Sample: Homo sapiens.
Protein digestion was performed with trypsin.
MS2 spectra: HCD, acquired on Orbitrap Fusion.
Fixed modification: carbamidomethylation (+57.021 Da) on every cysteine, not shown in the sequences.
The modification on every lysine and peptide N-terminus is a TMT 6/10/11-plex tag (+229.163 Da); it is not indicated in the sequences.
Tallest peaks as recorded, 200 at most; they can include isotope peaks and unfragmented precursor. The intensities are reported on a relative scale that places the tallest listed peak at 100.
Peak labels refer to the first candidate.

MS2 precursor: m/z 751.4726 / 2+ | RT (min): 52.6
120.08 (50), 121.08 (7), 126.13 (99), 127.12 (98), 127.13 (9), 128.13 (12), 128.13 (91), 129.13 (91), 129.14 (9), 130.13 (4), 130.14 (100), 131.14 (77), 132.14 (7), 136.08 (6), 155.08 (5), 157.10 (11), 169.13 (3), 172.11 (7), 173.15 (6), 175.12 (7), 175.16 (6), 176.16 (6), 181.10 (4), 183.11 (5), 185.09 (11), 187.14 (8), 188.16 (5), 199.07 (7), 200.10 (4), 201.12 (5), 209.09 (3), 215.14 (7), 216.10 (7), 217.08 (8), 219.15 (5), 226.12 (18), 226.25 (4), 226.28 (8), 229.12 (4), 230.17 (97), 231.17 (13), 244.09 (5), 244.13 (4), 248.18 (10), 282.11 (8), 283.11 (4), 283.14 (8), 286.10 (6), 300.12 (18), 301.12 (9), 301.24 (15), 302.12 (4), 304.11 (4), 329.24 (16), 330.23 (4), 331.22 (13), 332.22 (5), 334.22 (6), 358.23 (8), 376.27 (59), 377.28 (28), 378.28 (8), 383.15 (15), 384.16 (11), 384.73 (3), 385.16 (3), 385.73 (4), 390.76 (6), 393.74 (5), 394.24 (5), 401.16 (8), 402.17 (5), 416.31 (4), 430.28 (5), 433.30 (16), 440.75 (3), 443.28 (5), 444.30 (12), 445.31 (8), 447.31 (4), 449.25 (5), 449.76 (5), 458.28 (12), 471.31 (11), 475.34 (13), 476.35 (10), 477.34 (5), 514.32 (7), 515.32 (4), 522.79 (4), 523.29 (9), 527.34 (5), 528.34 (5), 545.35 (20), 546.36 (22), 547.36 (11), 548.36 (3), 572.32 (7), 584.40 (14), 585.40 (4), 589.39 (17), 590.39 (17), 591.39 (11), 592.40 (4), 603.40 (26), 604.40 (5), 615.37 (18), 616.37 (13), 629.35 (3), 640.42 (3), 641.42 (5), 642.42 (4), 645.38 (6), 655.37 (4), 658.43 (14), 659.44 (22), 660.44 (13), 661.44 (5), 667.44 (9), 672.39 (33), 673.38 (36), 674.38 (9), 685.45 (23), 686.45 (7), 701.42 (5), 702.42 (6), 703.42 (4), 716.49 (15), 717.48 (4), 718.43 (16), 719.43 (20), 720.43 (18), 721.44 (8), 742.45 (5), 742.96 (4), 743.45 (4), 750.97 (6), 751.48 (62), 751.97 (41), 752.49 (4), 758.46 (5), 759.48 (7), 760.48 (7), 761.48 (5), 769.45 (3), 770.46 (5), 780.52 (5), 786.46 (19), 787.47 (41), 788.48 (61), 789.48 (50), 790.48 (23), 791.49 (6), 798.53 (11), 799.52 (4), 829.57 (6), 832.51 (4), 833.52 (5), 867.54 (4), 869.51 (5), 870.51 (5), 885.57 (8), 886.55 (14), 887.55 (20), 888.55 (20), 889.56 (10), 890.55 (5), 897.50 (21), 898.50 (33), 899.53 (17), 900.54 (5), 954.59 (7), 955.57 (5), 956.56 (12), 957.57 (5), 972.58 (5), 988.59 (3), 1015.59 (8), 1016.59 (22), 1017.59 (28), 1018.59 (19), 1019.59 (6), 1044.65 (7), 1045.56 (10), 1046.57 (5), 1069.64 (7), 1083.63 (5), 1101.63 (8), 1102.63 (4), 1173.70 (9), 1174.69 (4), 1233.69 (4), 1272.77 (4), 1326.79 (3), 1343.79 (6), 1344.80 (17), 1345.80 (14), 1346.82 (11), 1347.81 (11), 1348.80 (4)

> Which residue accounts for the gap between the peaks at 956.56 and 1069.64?
The gap equals 113.08 and corresponds to leucine or isoleucine (L/I), which has a residue mass of 113.08.

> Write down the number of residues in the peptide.
A total of 10 residues.

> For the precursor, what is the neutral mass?
1500.931 Da, from (m/z − 1.00728) × 2.

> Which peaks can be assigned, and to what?
reporter ion 126.13; reporter ion 127.12; reporter ion 127.13; reporter ion 128.13; reporter ion 128.13; reporter ion 129.13; reporter ion 129.14; reporter ion 130.13; reporter ion 130.14; reporter ion 131.14; reporter ion+i 132.14; intact tag 230.17; intact tag+i 231.17; a1 301.24; b1 329.24; y1 376.27; y1+i 377.28; y1+2i 378.28; a2 430.28; y2 433.30; b2 458.28; y8-17(2+) 514.32; b3 572.32; y4 603.40; y4+i 604.40; b4-18 655.37; y5 716.49; precursor-18(2+) 742.45; precursor-18(2+)+i 742.96; a5 758.46; b5 786.46; y6 829.57; b6 899.53; b6+i 900.54; b7 956.56; b7+i 957.57; y8 1044.65; b8 1069.64; y9 1173.70

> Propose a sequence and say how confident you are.
VENTLLGLGK
P(correct): 99%

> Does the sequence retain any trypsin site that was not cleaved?
No.

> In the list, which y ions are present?
y1, y2, y4, y5, y6, y8 and y9.